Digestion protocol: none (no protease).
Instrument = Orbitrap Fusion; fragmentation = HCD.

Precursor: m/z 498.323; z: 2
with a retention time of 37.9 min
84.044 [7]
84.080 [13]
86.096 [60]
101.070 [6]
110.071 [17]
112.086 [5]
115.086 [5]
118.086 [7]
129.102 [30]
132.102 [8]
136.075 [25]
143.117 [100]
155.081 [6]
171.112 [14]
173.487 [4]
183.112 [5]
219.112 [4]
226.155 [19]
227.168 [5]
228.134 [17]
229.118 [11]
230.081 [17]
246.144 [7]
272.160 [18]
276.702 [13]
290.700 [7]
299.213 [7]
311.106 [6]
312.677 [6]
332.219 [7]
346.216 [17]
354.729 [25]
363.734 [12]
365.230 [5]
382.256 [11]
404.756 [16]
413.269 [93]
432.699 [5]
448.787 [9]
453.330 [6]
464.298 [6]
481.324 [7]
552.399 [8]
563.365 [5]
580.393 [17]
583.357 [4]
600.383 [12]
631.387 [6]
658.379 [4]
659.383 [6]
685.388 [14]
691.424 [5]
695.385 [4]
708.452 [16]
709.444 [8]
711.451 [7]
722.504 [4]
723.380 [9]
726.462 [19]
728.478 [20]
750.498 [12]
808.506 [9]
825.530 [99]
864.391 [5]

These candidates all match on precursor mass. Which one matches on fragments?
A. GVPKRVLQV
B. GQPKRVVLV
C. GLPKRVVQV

Choice C, GLPKRVVQV. Matched ions (b and y): 3 for A, 1 for B and 8 for C.

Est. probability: 0.99
Peak assignments: a2 at 143.117 | y7 at 825.530 | y7(2+) at 413.269 | immonium L/I at 86.096 | y6 at 728.478 | int PK at 226.155 | y2-H2O at 228.134 | int PKRVV at 580.393 | int PKRVVQ at 708.452 | y7-NH3(2+) at 404.756 | b2 at 171.112 | immonium K-NH3 at 84.080 | y5 at 600.383 | b7 at 750.498 | y2-NH3 at 229.118 | int PKR at 382.256 | y7-NH3 at 808.506 | immonium Q-NH3 at 84.044 | y6-NH3 at 711.451 | int PKRV at 481.324 | y1 at 118.086 | y2 at 246.144 | immonium Q at 101.070 | immonium R-NH3 at 112.086 | y5-NH3 at 583.357 | a7 at 722.504